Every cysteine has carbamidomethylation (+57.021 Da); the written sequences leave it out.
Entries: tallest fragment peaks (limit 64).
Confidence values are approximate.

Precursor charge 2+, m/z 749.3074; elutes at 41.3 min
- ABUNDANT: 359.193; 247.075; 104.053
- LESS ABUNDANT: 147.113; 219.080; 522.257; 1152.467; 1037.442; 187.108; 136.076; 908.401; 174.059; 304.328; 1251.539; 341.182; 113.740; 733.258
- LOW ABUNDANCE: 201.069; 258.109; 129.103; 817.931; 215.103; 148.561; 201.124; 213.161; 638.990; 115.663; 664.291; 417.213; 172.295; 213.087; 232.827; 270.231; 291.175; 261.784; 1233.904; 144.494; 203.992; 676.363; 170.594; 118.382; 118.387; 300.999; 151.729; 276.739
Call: MDVDEEQEYPDK
ID confidence: near certain
Mods: none
Formula: C62H92N14O27S
Matched intensity: 70%
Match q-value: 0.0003
Neutral mass: 1496.600 Da
Interpreted peaks:
104.053 → imm M
129.103 → y1-H2O
136.076 → imm Y
147.113 → y1
187.108 → int. DV-CO
213.087 → int. PD
215.103 → int. DV
219.080 → a2
247.075 → b2
258.109 → int. EQ
341.182 → y3-H2O
359.193 → y3
522.257 → y4
908.401 → y7
1037.442 → y8
1152.467 → y9
1251.539 → y10

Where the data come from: Cleaved with trypsin. MS/MS acquired on Q Exactive.